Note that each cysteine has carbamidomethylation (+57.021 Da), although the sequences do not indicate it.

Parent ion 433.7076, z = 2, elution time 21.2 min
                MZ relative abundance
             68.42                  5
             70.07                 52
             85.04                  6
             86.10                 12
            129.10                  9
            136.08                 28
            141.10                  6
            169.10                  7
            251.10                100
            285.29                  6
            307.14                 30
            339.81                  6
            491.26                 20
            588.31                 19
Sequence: DYPALCK
Conf.: almost certain
PTMs: only the fixed ones
Protein: Cysteine-rich venom protein (A0A646QGS6)
Precursor neutral mass: 865.401 Da
Order not shown by the fragments: D1-Y2, A4-L5, C6-K7
Fragment annotation: a2 (251.10), immonium P (70.07), y2 (307.14), immonium Y (136.08), y4 (491.26), y5 (588.31), immonium L/I (86.10), y1-H2O (129.10), PA internal (169.10), PA-CO internal (141.10)

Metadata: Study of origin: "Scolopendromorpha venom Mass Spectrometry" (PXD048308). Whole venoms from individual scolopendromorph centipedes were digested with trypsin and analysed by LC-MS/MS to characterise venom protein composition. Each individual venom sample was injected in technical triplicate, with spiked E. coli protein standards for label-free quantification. The sample: organism: Hemiscolopendra marginata; material: whole venom; extract: tryptic digest with spiked E. coli protein standards. Protease used: trypsin. Note that the instrument was Q Exactive HF.